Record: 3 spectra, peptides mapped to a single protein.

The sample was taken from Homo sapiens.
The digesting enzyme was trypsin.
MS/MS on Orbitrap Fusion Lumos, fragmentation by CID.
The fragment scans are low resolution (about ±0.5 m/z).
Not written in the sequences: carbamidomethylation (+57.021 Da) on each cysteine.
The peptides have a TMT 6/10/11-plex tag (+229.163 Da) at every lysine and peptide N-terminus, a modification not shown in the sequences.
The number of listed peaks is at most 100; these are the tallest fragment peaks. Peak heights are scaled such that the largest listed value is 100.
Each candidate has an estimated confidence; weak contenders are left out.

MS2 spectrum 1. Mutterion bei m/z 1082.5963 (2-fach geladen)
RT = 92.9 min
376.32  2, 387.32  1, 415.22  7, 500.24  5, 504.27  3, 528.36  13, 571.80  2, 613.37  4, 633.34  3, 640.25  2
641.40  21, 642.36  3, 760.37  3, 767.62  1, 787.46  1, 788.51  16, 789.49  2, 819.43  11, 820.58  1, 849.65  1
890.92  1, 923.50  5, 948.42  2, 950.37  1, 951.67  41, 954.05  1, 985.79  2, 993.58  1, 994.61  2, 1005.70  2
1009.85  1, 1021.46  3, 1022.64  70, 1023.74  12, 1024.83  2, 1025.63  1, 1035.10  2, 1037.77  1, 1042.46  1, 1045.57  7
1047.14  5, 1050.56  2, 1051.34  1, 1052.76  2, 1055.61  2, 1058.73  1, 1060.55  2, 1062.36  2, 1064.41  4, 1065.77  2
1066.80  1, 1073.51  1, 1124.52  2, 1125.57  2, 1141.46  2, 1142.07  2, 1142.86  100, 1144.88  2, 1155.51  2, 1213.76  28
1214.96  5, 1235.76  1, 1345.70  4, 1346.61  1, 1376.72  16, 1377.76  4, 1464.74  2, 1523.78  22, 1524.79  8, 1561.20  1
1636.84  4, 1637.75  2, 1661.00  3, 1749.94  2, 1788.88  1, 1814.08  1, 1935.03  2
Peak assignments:
y1: 376.32
y2: 504.27
y3: 633.34
y4: 819.43
y6: 1045.57
y7: 1142.86
y8: 1213.76
y9: 1376.72
y10: 1523.78
y11: 1636.84
b2: 415.22
b3: 528.36
b4: 641.40
b5: 788.51
b6: 951.67
b7: 1022.64
b10: 1345.70
b12: 1661.00
y7-H2O: 1124.52
a3: 500.24
a4: 613.37
a5: 760.37
a6: 923.50
b4 isotope: 642.36
b5 isotope: 789.49
y4 isotope: 820.58
b7 isotope: 1023.74
y8 isotope: 1214.96
b10 isotope: 1346.61
y9 isotope: 1377.76
y10 isotope: 1524.79
y11 isotope: 1637.75
Proposed sequence: GQLIFYAPPEWEQK 0.99

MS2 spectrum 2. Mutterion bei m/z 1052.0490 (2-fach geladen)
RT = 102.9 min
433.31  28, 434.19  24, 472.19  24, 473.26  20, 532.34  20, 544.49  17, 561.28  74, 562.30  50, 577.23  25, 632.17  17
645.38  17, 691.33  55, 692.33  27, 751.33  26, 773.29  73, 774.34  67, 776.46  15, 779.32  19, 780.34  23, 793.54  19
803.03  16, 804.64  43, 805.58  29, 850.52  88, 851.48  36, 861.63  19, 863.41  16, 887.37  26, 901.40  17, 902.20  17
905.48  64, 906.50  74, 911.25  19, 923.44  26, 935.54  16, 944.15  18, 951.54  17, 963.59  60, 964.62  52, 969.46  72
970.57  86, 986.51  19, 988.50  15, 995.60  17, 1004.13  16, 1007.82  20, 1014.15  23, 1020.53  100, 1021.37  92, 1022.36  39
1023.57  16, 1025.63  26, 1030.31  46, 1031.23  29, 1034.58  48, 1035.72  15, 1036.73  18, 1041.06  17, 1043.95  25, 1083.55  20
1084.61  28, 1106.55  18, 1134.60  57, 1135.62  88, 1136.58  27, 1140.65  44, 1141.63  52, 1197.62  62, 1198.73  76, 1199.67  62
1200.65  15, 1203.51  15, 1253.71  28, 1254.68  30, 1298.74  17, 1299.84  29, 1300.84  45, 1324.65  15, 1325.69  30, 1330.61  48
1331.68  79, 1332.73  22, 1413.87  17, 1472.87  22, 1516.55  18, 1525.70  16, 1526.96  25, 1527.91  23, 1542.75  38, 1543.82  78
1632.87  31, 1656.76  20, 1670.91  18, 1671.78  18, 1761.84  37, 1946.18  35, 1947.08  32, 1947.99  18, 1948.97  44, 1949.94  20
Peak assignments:
y4: 561.28
y6: 773.29
y8: 969.46
y9: 1083.55
y10: 1140.65
y11: 1253.71
y12: 1324.65
b2: 472.19
b3: 632.17
b4: 779.32
b5: 850.52
b6: 963.59
b7: 1020.53
b8: 1134.60
b10: 1330.61
b12: 1542.75
y8-H2O: 951.54
b12-NH3: 1525.70
a4: 751.33
a6: 935.54
b5 isotope: 851.48
Proposed sequence: LECFALGNPVPDISWR 0.99

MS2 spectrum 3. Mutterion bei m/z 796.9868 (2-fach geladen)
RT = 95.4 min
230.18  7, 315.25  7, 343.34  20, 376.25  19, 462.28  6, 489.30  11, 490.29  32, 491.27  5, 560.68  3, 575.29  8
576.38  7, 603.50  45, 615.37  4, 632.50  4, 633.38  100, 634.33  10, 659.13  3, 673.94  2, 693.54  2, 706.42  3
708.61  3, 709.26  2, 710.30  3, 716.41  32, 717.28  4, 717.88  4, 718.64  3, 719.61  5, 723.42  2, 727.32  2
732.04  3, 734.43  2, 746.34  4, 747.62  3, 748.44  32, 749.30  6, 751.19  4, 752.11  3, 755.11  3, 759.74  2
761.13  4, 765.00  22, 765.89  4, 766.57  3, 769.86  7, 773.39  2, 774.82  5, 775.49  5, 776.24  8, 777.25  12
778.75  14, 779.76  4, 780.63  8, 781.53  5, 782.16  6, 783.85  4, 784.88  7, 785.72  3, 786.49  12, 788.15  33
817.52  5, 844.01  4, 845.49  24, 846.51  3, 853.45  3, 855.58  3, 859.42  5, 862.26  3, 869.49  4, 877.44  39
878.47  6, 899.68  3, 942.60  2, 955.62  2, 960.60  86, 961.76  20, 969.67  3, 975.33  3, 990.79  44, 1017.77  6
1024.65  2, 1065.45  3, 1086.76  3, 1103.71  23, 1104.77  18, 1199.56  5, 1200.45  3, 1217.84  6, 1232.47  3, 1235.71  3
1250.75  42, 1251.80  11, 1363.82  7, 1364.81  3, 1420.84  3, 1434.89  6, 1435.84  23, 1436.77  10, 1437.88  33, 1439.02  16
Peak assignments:
y1: 376.25
y2: 489.30
y3: 576.38
y4: 633.38
y5: 748.44
y6: 877.44
y7: 990.79
y8: 1103.71
y9: 1250.75
b1: 343.34
b2: 490.29
b3: 603.50
b4: 716.41
b5: 845.49
b6: 960.60
b9: 1217.84
y4-H2O: 615.37
y6-H2O: 859.42
b6-H2O: 942.60
a1: 315.25
a2: 462.28
a3: 575.29
a5: 817.52
parent-H2O++: 788.15
b2 isotope: 491.27
y4 isotope: 634.33
b4 isotope: 717.28
y5 isotope: 749.30
b5 isotope: 846.51
y6 isotope: 878.47
b6 isotope: 961.76
y8 isotope: 1104.77
y9 isotope: 1251.80
Proposed sequence: IFLLEDGSLK 0.99

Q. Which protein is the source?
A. Contactin-6 (CNTN6, Q9UQ52).

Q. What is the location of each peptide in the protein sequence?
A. LECFALGNPVPDISWR (247-262), GQLIFYAPPEWEQK (310-323), IFLLEDGSLK (456-465).

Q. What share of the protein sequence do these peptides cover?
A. Of 1028 residues, they cover 40 (4%).